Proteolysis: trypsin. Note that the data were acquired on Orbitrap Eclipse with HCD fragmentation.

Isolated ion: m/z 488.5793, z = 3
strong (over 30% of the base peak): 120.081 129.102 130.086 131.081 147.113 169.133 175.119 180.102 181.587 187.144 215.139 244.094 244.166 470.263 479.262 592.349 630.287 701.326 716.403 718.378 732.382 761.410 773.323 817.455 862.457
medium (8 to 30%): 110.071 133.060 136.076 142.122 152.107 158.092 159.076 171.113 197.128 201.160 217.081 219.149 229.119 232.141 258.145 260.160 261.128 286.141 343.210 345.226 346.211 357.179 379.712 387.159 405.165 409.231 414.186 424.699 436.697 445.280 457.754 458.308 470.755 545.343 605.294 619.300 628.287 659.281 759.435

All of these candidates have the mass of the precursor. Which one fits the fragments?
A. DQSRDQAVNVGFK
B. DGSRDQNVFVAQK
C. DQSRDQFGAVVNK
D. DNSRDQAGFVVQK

B

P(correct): 99%
Peaks accounted for: 120.081 immonium F, 129.102 y1-H2O, 130.086 y1-NH3, 147.113 y1, 258.145 y2-NH3, 346.211 y3, 387.159 b7^2, 436.697 b8^2, 445.280 y4, 592.349 y5, 659.281 b6, 773.323 b7